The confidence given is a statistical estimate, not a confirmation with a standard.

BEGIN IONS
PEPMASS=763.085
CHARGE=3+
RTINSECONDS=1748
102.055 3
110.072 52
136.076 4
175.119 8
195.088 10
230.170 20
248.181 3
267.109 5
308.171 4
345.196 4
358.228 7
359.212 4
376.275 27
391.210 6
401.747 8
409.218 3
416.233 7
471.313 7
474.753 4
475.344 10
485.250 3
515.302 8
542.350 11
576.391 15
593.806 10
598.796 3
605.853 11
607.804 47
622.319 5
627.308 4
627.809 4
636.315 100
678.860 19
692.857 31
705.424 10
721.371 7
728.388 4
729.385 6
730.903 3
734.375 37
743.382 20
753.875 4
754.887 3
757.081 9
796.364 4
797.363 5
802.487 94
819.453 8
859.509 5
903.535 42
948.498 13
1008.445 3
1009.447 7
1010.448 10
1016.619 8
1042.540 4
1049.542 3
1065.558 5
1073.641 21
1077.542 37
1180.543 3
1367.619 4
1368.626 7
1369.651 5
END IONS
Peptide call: (+229.16)-QLAYNEEHGITPETVK(+229.16), probability 0.99
Bond coverage: 13 of 15
Protein: UvrABC system protein B (uvrB, A0A6P1ZIX3)
Position in protein: 575-590
Taxon: Oceanidesulfovibrio marinus
Residues the ladder does not order: Y4-N5, P12-E13
Fragment annotation: 376.275 [y1], 475.344 [y2], 576.391 [y3], 802.487 [y5], 401.747 [y5^2], 903.535 [y6], 1016.619 [y7], 1073.641 [y8], 605.853 [y9^2], 358.228 [b1], 471.313 [b2], 542.350 [b3], 819.453 [b5], 948.498 [b6], 1077.542 [b7], 607.804 [b8^2], 636.315 [b9^2], 692.857 [b10^2], 743.382 [b11^2], 598.796 [b8-18^2], 627.308 [b9-18^2], 734.375 [b11-18^2], 1049.542 [a7], 757.081 [precursor-18^3], 195.088 [int(HG)], 267.109 [int(EH)], 308.171 [int(HGI)], 409.218 [int(HGIT)], 102.055 [imm E], 110.072 [imm H], 136.076 [imm Y], 230.170 [tag ion], 627.809 [b9-18^2 13C]

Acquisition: Species of origin: Oceanidesulfovibrio marinus. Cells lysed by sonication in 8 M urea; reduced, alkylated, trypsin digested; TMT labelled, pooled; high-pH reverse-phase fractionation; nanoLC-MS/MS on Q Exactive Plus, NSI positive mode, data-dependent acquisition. Sample details: run type: fraction series; strain: CS1; material: cells. Enzyme used for proteolysis: trypsin. Spectra were recorded on Q Exactive Plus using HCD fragmentation.